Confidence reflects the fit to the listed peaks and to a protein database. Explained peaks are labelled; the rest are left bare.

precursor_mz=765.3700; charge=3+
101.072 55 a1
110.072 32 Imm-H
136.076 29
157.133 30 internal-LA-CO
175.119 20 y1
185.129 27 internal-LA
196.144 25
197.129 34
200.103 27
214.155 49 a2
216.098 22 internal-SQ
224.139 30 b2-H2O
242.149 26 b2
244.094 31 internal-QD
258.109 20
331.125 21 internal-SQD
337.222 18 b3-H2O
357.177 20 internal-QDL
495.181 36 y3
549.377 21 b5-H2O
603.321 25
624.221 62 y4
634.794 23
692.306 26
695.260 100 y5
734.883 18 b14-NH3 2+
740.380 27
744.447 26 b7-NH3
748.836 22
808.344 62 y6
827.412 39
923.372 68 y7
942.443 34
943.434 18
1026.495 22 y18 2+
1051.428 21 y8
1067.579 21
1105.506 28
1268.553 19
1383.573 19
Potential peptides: {"QLIIVHGPPEASQDLAEC[Carbamidomethyl]C[Carbamidomethyl]R as its M+1 isotope": "85%"}
Modifications: carbamidomethylation on C18 and carbamidomethylation on C19
Theoretical neutral mass: 2292.0991 Da
Explained intensity: 65%
Backbone bonds with an ion: 8 of 19
Protein match: Cleavage and polyadenylation specificity factor subunit 2 (CPSF2, Q9P2I0)
Protein positions: 560-579
Protein's organism: Homo sapiens
Order not fixed by the main ion series: Q1-L2, I3-S12

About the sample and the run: Taxonomy: Homo sapiens. The proteins underwent trypsin digestion. The method of fragmentation was HCD.